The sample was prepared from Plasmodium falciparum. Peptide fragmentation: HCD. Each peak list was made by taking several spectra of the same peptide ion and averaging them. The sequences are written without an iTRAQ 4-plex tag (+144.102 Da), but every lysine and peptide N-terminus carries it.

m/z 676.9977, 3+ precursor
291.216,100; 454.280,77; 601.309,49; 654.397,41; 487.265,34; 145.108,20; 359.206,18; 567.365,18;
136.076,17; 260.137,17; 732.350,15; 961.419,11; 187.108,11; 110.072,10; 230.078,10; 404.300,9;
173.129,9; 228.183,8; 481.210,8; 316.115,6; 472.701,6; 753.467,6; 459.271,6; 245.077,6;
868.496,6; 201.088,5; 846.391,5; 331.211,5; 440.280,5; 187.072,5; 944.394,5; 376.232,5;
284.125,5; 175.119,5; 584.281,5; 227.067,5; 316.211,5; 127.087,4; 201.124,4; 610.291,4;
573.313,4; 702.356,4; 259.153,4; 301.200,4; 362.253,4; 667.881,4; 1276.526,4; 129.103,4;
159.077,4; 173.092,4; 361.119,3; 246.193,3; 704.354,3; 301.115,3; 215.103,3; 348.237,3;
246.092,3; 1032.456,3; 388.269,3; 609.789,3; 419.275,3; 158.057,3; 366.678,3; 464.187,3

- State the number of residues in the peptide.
  Its length is 15 residues.

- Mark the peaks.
  y1 +K	291.216
y2 +Y	454.280
y3 +L	567.365
y4 +S	654.397
y5 +V	753.467
y6 +D	868.496
b1 +D	260.137
b2 +V	359.206
b3 +Q	487.265
b4 +N	601.309
b5 +M	732.350
b6 +N	846.391
b7 +D	961.419
b8 +A	1032.456
b10 +ED	1276.526
b4-NH3	584.281
b7-NH3	944.394
a2	331.211
a3	459.271
a4	573.313
a5	704.354
DA-CO internal	159.077
AE-CO internal	173.092
SL-CO internal	173.129
DA internal	187.072
VS internal	187.108
AE internal	201.088
SL internal	201.124
DV internal	215.103
ED-H2O internal	227.067
ND internal	230.078
ED internal	245.077
NM internal	246.092
NDA internal	301.115
DAE internal	316.115
MND internal	361.119
Y immonium	136.076
tag ion	145.108

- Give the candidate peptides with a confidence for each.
  DVQNMNDAEDVSLYK (very strong)

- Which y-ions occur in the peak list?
  y1, y2, y3, y4, y5 and y6.

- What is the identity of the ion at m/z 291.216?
  mz=291.216; ion=y1; description=the last residue (K), charge 1+

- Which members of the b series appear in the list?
  b1, b2, b3, b4, b5, b6, b7, b8 and b10.